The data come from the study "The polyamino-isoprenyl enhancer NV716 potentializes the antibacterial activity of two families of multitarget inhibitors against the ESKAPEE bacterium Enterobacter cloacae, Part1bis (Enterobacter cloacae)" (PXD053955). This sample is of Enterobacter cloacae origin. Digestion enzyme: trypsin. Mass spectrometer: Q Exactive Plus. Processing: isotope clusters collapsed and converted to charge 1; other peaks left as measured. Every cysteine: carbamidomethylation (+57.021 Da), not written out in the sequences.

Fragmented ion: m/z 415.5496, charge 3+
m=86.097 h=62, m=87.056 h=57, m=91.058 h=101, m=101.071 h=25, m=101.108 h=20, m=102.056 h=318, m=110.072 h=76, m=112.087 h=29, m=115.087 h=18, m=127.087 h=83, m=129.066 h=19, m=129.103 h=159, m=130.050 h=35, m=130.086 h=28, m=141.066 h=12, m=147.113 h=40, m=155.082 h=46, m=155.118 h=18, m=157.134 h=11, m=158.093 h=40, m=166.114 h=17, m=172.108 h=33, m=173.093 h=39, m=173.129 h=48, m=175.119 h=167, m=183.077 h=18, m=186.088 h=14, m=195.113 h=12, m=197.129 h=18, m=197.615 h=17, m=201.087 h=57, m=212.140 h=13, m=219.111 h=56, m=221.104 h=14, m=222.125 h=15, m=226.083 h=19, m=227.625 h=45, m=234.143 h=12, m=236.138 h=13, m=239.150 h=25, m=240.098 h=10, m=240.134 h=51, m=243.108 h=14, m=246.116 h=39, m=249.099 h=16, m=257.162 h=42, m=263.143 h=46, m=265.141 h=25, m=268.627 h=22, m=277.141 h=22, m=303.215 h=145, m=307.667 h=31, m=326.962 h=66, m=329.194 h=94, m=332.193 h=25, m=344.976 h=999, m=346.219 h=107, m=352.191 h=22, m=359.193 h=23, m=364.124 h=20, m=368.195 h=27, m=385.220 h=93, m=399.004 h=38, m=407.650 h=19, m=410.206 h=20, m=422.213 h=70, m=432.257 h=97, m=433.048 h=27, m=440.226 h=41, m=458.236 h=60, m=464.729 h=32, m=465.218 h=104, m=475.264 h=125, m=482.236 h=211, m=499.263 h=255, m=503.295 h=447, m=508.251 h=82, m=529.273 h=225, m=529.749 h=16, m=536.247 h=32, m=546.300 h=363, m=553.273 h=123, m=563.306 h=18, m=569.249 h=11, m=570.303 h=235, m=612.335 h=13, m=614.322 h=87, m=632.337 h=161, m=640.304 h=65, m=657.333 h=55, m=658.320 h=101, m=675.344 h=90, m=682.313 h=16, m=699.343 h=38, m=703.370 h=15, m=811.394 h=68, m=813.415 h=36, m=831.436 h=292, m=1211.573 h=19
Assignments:
87.056 immonium N
101.071 immonium Q
101.108 a1+
102.056 immonium E
112.087 immonium R-NH3
158.093 y1-NH3+
175.119 y1+
239.150 b2-H2O+
240.134 b2-NH3+
257.162 b2+
265.141 y4-NH3++
277.141 b5-NH3++
329.194 y2-NH3+
346.219 y2+
368.195 b3-NH3+
385.220 b3+
458.236 y3-NH3+
475.264 y3+
482.236 b4-NH3+
499.263 b4+
529.273 y4-NH3+
546.300 y4+
553.273 b5-NH3+
570.303 b5+
657.333 y5-H2O+
658.320 y5-NH3+
675.344 y5+
682.313 b6-NH3+
699.343 b6+
Potential peptides:
1. KQQNAEAEK(+43.01)R: good, 90%
Cleavages seen: 8 of 9 | Neutral mass: 1243.627 Da | Order not shown by the fragments: K1-Q2